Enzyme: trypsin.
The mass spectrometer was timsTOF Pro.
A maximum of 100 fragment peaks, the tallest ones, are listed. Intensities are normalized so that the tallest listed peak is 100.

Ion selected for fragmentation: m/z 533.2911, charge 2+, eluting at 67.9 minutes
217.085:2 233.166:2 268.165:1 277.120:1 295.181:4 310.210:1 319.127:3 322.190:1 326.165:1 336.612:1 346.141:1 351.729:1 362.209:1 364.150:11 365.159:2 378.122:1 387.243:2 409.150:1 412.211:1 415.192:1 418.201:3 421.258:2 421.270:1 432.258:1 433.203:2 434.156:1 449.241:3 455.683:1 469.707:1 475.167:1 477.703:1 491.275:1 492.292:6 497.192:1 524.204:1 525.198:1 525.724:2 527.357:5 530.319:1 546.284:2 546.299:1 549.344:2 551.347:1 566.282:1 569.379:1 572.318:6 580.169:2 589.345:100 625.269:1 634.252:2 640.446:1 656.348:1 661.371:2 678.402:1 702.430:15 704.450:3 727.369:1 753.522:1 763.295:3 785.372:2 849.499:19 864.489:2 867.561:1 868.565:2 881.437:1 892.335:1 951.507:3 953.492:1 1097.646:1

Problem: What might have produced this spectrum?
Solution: SEFIPAVFR (prob. 99%)

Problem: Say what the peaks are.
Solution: y2 = 322.190, y3 = 421.258, y4 = 492.292, y5 = 589.345, y5^2 = 295.181, y6 = 702.430, y7 = 849.499, b2 = 217.085, b3 = 364.150, y5-NH3 = 572.318, b3-H2O = 346.141, int. PAV = 268.165, int. EF = 277.120